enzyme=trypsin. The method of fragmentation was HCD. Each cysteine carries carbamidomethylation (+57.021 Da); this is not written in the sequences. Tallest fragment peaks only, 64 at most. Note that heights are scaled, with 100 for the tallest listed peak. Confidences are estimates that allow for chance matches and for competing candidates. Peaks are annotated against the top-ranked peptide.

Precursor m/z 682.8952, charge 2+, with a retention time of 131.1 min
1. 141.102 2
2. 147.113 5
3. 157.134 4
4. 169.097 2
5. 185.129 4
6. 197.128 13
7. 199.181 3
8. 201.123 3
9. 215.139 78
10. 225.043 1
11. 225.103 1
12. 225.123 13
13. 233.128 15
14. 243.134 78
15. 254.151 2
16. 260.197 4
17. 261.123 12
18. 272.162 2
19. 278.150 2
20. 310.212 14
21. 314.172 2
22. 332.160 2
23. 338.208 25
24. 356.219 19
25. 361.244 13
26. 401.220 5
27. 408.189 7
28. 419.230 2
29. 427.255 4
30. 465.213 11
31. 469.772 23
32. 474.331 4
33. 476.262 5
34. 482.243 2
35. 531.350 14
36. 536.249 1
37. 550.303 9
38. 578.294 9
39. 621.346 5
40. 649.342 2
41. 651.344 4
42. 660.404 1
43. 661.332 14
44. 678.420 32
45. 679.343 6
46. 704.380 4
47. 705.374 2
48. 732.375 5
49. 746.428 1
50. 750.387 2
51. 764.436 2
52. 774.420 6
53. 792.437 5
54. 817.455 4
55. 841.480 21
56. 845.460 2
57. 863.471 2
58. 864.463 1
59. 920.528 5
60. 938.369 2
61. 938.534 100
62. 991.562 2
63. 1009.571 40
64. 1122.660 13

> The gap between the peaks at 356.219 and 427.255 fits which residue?
The residue mass of alanine (A) is 71.037, which matches the gap of 71.036.

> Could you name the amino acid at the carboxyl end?
Lysine, symbol K.

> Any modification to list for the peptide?
None to report.

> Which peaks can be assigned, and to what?
141.102: int. AP-CO
147.113: y1
157.134: int. IA-CO
169.097: int. AP
185.129: int. IA
215.139: a2
225.123: b2-H2O
233.128: int. PY-CO
243.134: b2
254.151: int. GLT-H2O
260.197: y2
261.123: int. PY
272.162: int. GLT
332.160: int. APY
338.208: b3-H2O
356.219: b3
361.244: y3
408.189: int. PYF
419.230: int. FGLT
427.255: b4
465.213: int. PYFG
469.772: y8(2+)
474.331: y4
531.350: y5
578.294: int. PYFGL
660.404: y6-H2O
678.420: y6
679.343: int. PYFGLT
841.480: y7
920.528: y8-H2O
938.534: y8
991.562: y9-H2O
1009.571: y9
1122.660: y10

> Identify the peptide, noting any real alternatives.
* ELIAPYFGLTLK - 99%

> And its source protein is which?
Ubiquinone biosynthesis protein (AZI85_17015, A0A150WTF1, Bdellovibrio bacteriovorus), residues 301 to 312; it is shared, with other genes numbering 2.